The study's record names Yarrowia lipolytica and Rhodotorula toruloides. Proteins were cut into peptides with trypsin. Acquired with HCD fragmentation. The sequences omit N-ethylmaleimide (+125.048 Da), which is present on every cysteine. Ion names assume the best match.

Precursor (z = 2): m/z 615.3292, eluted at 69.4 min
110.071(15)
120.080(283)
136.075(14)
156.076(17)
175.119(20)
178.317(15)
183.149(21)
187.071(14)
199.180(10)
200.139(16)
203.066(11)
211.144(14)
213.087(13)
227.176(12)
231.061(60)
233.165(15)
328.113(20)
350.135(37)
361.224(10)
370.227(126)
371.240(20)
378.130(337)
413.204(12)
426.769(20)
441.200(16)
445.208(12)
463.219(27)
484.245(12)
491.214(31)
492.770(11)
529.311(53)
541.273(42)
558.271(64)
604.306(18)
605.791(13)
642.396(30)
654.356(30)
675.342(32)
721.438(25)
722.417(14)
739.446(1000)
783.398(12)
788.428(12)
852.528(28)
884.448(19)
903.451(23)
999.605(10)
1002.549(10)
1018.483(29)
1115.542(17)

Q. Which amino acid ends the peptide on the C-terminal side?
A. R, that is, arginine.

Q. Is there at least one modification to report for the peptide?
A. No reportable modification.

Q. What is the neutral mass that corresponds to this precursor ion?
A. In daltons, 1228.644, from (m/z − 1.00728) × 2.

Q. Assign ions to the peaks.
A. y1 +R (175.119) | y3 +PV (371.240) | y5 +GT (529.311) | y6 +L (642.396) | y7 +P (739.446) | y7++ (370.227) | y8 +I (852.528) | y8++ (426.769) | y9 +F (999.605) | b2 +DD (231.061) | b3 +F (378.130) | b4 +I (491.214) | y7-H2O (721.438) | y7-NH3 (722.417) | y7-H2O++ (361.224) | a2 (203.066) | a3 (350.135) | a4 (463.219) | int(IP-CO) (183.149) | int(IP) (211.144) | Imm-F (120.080)

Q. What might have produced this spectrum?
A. {"DDFIPLGTPVR": 0.99}